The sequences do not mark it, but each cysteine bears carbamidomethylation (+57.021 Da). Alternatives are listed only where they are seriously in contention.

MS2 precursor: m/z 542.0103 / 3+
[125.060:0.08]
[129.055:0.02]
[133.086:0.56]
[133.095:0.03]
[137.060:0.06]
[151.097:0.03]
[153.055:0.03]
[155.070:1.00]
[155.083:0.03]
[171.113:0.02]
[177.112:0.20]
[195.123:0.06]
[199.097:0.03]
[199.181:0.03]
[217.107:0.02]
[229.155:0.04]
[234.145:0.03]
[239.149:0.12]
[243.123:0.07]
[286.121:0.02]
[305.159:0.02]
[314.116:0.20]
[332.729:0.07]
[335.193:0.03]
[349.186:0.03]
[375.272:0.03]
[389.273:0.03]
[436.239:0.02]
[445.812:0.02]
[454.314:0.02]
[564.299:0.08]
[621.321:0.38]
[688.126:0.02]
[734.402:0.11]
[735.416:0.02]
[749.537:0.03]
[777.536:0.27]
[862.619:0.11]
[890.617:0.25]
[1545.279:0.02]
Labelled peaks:
* 234.145 = y2 +SK
* 335.193 = y3 +T
* 436.239 = y4 +T
* 564.299 = y6 +GA
* 621.321 = y7 +G
* 734.402 = y8 +I
* 454.314 = b4
* 332.729 = b6^2+ +IP
* 777.536 = b7 +L
* 389.273 = b7^2+
* 890.617 = b8 +L
* 445.812 = b8^2+
* 749.537 = a7
* 862.619 = a8
Proposed sequence: LAIRIPLLIGGATTSK (99%)
Modified residues: none; Molecular formula: C74H134N20O20; Mass error: +0.5 ppm; Matched intensity: 34%; Cleavages seen: 9 of 15; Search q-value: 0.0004

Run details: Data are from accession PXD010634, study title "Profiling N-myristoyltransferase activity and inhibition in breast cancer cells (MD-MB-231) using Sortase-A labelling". The sample analysed here came from Homo sapiens. Sample conditions: strain: MDA-MB-231; material: cell lysate; treatment: IMP-1088 (NMT inhibitor); dose: 100 nM; time: 24 h; medium: low-glucose DMEM with 10% FBS; extract: no SrtA control, biotin peptide enrichment. For digestion, trypsin was used. Instrument: Q Exactive, HCD.